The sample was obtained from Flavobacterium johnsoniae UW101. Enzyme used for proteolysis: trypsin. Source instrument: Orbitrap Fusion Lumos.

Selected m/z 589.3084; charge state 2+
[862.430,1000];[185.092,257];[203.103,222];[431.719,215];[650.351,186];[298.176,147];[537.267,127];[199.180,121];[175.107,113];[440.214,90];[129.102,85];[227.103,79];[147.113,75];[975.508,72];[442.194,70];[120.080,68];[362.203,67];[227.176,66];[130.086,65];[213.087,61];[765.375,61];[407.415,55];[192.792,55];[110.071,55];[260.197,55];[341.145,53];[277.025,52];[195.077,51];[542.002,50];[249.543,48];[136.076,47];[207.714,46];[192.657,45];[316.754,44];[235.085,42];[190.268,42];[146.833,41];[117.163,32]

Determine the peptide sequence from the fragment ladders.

The precursor sits at m/z 589.3084 with charge 2+, so the neutral mass is 1176.602 Da.

y ions: C-terminus first, starting mass water plus a proton (19.018):
y1 147.113: +128.095 = K
y? 537.267: +390.154 = a gap that this step does not resolve
y? 650.351: +113.084 = L/I
y? 765.375: +115.024 = D
y? 862.430: +97.055 = P
y? 975.508: +113.078 = L/I
From: last y ion; to: whole peptide (MH+); difference: 202.10 = possibly T + T

These steps get as far as (202.10 Da)LPDL(390.154 Da)K, leaving the gaps open. Read L as L or I.

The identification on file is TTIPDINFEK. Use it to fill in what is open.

202.10: TT, 202.095 by calculation
390.154: NFE, 390.154 by calculation
Peptide mass: 1176.603 Da (calculated).

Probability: 99%
Fragment matches: y7 862.430, b2-H2O 185.092, b2 203.103, y7(2+) 431.719, y5 650.351, b3-H2O 298.176, y4 537.267, a2 175.107, int PDIN 440.214, y1-H2O 129.102, y1 147.113, y8 975.508, immonium F 120.080, y1-NH3 130.086, int PD 213.087, y6 765.375